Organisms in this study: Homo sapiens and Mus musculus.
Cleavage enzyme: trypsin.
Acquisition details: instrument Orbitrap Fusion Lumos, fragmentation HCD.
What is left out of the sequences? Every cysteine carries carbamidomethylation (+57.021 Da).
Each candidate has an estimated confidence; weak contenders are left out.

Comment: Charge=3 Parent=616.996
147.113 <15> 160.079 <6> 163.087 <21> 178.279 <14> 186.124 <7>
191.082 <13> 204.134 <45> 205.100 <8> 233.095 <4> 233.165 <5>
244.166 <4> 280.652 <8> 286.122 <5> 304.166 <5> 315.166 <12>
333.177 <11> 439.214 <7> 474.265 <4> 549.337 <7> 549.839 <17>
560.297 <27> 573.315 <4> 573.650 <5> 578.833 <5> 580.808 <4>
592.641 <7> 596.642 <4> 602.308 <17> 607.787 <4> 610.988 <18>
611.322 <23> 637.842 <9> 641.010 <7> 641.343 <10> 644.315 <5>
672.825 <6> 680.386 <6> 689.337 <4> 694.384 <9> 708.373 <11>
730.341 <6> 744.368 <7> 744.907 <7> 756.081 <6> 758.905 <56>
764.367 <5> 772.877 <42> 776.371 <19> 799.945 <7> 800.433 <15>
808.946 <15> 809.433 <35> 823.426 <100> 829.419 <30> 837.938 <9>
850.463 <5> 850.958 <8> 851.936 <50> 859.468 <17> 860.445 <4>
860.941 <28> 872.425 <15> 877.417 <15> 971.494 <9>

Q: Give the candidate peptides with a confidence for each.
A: {"MTALARFRQAQLEEGK": "99%"}

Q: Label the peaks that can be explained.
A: 147.11 is y1 | 186.12 is y2-H2O | 204.13 is y2 | 205.10 is a2 | 233.10 is b2 | 286.12 is b3-H2O | 315.17 is y3-H2O | 333.18 is y3 | 474.27 is b8 2+ | 573.32 is y15 3+ | 573.65 is y15 3+ iso1 | 610.99 is precursor-H2O 3+ | 611.32 is precursor-NH3 3+ | 637.84 is b11 2+ | 694.38 is b12 2+ | 708.37 is y12-NH3 2+ | 758.91 is b13 2+ | 799.95 is y14-H2O 2+ | 800.43 is y14-NH3 2+ | 808.95 is y14 2+ | 823.43 is b14 2+ | 850.46 is y15-H2O 2+ | 850.96 is y15-NH3 2+ | 851.94 is b15 2+ | 859.47 is y15 2+